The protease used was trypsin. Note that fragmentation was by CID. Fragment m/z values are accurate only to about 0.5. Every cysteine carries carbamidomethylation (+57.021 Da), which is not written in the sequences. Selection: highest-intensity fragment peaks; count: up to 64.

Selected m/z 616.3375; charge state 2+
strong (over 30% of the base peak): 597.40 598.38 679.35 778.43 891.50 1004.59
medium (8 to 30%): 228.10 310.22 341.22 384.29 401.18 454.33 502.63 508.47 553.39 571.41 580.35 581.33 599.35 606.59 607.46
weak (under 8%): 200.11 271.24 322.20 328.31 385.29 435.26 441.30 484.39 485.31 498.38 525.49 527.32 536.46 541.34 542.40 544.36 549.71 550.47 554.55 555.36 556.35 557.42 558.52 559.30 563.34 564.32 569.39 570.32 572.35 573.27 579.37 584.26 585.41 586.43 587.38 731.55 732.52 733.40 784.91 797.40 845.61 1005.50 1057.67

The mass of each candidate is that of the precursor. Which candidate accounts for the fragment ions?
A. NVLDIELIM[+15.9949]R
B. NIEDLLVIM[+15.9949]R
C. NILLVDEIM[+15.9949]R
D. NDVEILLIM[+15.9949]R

Final answer: C, NILLVDEIM[+15.9949]R.

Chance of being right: 99%
Peaks accounted for: y2 at 322.20; y3 at 435.26; y4 at 564.32; y5 at 679.35; y6 at 778.43; y7 at 891.50; y8 at 1004.59; b2 at 228.10; b3 at 341.22; b4 at 454.33; b5 at 553.39; b7 at 797.40; b9 at 1057.67; b5-NH3 at 536.46; a2 at 200.11; prec-H2O^2+ at 607.46; b5 M+1 at 554.55; y8 M+1 at 1005.50